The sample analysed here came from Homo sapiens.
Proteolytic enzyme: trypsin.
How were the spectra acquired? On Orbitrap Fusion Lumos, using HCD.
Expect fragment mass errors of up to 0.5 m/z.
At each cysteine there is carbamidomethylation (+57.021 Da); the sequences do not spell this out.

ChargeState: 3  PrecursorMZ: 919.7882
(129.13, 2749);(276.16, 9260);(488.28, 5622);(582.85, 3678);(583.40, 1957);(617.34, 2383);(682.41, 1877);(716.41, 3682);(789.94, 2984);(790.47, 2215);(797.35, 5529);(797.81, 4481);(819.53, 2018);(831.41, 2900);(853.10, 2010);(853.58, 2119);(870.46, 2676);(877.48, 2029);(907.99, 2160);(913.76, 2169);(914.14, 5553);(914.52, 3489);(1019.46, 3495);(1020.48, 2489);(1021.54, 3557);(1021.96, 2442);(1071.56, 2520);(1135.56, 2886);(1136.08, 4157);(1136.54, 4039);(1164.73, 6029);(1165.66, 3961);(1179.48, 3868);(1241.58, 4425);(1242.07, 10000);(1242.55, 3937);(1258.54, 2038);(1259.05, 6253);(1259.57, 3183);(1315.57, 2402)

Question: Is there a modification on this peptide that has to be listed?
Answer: No modification to report.

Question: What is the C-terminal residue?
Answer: R (arginine).

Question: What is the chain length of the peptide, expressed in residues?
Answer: It has 25 residues.

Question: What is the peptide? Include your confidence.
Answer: KLGPGRPLPTFPTSECTSDVEPDTR [very strong]

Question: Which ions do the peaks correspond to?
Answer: y2 at 276.16, y4 at 488.28, b11++ at 582.85, y5 at 617.34, y6 at 716.41, b15++ or b22+++ at 789.94, y14++ at 797.35, b8 at 819.53, y7 at 831.41, y24+++ at 877.48, precursor-H2O+++ at 914.14, y9 at 1019.46, y9 M+1 at 1020.48, b19++ at 1021.54, b21++ at 1135.56, b11 at 1164.73, b11 M+1 at 1165.66, y10 at 1179.48, b23++ at 1242.07, y23++ at 1259.05, y24++ at 1315.57

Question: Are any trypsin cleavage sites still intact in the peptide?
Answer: 1, C-terminal to K1.

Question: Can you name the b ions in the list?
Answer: b8, b11, b19, b21 and b23.

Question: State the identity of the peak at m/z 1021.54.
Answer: Ion b19++ is the peak at m/z 1021.54: the first 19 residues (KLGPGRPLPTFPTSECTSD), charge 2+.